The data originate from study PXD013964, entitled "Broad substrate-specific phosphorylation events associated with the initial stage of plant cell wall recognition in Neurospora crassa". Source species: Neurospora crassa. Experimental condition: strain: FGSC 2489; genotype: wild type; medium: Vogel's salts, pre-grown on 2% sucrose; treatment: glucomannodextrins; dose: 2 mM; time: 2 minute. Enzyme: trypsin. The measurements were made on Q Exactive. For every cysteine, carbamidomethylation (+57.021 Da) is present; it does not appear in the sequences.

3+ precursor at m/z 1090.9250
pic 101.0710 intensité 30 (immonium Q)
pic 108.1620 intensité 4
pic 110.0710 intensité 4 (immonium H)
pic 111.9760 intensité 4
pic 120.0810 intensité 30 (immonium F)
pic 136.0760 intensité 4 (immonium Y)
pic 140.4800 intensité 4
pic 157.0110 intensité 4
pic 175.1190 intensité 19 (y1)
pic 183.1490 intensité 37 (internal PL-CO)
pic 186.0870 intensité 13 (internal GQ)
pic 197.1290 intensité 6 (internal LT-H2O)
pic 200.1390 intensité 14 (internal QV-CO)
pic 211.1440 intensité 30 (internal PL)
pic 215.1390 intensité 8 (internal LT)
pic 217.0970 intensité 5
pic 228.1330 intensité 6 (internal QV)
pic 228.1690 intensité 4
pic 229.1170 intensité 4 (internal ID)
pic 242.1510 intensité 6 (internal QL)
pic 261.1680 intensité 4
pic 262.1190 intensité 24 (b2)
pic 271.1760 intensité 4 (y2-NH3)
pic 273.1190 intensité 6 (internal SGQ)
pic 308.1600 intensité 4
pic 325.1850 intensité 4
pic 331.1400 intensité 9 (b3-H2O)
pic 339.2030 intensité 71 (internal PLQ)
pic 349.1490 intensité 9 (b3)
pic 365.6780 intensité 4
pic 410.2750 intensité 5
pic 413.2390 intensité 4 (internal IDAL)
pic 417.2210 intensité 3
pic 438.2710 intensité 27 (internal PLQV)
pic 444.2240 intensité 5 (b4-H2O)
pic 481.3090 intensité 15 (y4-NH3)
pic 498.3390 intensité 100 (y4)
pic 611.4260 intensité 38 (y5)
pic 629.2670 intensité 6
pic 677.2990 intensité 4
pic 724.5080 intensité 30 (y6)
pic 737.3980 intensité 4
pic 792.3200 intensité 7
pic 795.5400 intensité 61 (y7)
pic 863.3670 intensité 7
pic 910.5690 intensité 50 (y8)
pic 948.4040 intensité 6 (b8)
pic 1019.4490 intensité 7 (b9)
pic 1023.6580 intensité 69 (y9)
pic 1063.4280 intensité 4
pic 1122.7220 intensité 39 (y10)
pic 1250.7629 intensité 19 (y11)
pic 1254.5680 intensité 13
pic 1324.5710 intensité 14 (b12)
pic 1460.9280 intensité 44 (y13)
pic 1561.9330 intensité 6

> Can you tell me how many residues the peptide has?
Its length is 30 residues.

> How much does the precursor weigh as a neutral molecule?
3269.753 Da. Working: subtract the proton mass 1.00728 from the m/z, then multiply by 3.

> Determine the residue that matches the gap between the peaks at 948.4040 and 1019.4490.
Here the gap is 71.0450, a match for alanine (A) with its residue mass of 71.0371.

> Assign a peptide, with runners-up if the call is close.
FNSIADYHAAYASGQLTPLQVIDALLPLIR 99%

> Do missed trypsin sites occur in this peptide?
Zero.

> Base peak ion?
The peak at m/z 498.3390 is assigned to y4, which represents the last 4 residues (PLIR), charge 1+.